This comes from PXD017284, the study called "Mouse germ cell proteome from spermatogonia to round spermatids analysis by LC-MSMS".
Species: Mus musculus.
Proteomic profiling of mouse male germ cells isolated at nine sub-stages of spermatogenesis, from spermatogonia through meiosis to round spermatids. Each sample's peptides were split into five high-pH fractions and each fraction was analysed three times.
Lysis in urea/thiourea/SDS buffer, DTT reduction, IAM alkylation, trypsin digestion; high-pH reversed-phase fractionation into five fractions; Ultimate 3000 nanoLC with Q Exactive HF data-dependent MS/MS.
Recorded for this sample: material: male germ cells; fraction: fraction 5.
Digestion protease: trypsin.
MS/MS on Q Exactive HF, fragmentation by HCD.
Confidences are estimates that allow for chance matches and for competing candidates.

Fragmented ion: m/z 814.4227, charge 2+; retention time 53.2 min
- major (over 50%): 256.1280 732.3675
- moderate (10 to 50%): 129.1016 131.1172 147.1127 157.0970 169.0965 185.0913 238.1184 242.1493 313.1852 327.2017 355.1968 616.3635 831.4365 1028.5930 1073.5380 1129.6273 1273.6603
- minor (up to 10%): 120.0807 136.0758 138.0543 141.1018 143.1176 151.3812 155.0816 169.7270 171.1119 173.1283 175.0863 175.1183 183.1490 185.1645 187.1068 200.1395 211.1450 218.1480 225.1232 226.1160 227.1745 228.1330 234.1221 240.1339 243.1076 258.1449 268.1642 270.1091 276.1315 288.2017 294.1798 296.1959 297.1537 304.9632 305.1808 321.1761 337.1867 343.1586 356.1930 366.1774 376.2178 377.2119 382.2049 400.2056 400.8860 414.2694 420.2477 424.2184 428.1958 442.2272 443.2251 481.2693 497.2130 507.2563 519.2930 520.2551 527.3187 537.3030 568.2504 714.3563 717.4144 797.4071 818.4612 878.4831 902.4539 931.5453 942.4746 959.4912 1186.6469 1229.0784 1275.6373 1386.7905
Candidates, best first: {"SPAVSLNQVPGAMASAK": 0.99}
Molecular formula: C69H118N20O23S; Precursor mass error: -5.6 ppm; Cleavages seen: 13 of 16; Protein's organism: Mus musculus; Neutral mass: 1626.831 Da
Explained peaks: y1-H2O (129.1016) | PA-CO internal (141.1018) | AV-CO internal (143.1176) | y1 (147.1127) | PG internal (155.0816) | a2 (157.0970) | PA internal (169.0965) | AV internal (171.1119) | b2 (185.0913) | VS internal (187.1068) | y2-H2O (200.1395) | y2 (218.1480) | PGA internal (226.1160) | a3 (228.1330) | b3-H2O (238.1184) | AVS-H2O internal (240.1339) | NQ internal (243.1076) | b3 (256.1280) | AVS internal (258.1449) | PAV internal (268.1642) | y3 (305.1808) | a4 (327.2017) | b4-H2O (337.1867) | b4 (355.1968) | LNQ internal (356.1930) | y4 (376.2178) | QVPG internal (382.2049) | b5-H2O (424.2184) | PGAMA internal (428.1958) | b5 (442.2272) | SLNQ internal (443.2251) | y5 (507.2563) | b6-H2O (537.3030) | y8-H2O (714.3563) | y8 (732.3675) | b8 (797.4071) | y9 (831.4365) | y10-NH3 (942.4746) | y10 (959.4912) | y11 (1073.5380) | y13 (1273.6603)